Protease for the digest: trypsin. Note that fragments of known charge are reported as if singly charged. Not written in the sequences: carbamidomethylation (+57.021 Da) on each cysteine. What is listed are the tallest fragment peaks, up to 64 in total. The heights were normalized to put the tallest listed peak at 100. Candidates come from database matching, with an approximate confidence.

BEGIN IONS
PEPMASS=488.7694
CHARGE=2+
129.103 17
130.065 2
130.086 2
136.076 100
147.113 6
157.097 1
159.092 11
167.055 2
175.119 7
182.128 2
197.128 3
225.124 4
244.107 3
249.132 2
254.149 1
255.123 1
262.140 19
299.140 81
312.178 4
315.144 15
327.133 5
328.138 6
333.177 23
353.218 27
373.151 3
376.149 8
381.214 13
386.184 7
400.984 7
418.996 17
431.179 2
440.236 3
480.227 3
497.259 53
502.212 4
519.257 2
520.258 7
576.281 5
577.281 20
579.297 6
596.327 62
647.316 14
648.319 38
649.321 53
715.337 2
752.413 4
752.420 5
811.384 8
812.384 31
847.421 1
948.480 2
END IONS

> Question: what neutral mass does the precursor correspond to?
M = (m/z − 1.00728) × 2 = 975.524 Da.

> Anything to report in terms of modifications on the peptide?
Yes, it is modified: cyclisation to pyroglutamate on the N-terminus.

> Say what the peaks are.
y1 +R 175.119 | y2 +H 312.178 | y3 +Q 440.236 | y4 +G 497.259 | y4++ 249.132 | y5 +V 596.327 | y7 +GV 752.413 | b2 +[Gln->pyro-Glu]-QL 225.124 | b4 +GV 381.214 | y4-NH3 480.227 | y5-NH3 579.297 | a2 197.128 | a3 254.149 | a4 353.218

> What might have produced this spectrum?
[Gln->pyro-Glu]-QLGVVGQHR
Confidence: confident, 99%

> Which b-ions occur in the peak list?
b2 and b4.

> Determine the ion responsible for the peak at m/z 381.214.
The m/z 381.214 peak is b4, meaning the first 4 residues (QLGV), charge 1+.

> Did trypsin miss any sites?
There are none.